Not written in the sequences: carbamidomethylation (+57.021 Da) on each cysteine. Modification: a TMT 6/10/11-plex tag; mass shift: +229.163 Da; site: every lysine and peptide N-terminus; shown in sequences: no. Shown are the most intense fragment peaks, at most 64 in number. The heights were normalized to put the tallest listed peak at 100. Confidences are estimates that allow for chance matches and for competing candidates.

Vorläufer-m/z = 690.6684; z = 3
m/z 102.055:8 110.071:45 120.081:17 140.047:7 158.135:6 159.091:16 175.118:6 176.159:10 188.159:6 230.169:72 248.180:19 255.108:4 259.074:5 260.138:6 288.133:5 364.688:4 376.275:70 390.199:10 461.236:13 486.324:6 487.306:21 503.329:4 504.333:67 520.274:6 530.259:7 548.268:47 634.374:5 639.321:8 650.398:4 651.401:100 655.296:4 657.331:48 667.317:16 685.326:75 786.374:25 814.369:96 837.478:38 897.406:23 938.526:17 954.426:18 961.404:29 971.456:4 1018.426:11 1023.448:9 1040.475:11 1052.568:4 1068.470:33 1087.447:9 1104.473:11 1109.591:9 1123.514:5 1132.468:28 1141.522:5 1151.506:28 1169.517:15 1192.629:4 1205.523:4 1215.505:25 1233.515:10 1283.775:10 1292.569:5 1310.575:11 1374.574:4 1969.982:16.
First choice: CASHEM(+15.99)GNTWFQK
Certainty: very high
Mods: oxidation on M6; Theoretical neutral mass: 2068.9865 Da; Precursor error: -1.5 ppm; Matched intensity: 84%; Bonds covered: 12 of 12
Fragment matches: y3 at 651.401 | b5 at 814.369 | b4 at 685.326 | whole tag at 230.169 | y1 at 376.275 | y2 at 504.333 | a4 at 657.331 | b3 at 548.268 | Imm-H at 110.071 | y4 at 837.478 | b8-64 at 1068.470 | b6 at 961.404 | b8 at 1132.468 | b9-18 at 1215.505 | a5 at 786.374 | b6-64 at 897.406 | y2-17 at 487.306 | b7-64 at 954.426 | Imm-F at 120.081 | y5 at 938.526 | Imm-W at 159.091 | b4-18 at 667.317 | b9-64 at 1169.517 | b2 at 461.236 | b7 at 1018.426 | a8 at 1104.473 | b1 at 390.199 | b9 at 1233.515 | y7 at 1109.591 | Imm-E at 102.055 | b3-18 at 530.259 | y2-18 at 486.324 | TW-28 internal at 260.138 | a3 at 520.274 | TW internal at 288.133 | y3-17 at 634.374 | y8-64 at 1192.629 | a9 at 1205.523 | y6 at 1052.568

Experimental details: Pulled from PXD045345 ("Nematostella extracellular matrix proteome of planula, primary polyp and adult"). The analysed material came from Nematostella vectensis. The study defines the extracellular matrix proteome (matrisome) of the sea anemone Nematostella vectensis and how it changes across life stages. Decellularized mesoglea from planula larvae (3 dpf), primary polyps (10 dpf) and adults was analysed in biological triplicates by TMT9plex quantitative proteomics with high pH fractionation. Conditions of this sample: material: decellularized mesoglea (extracellular matrix). Proteins were digested with trypsin. Acquired on Q Exactive.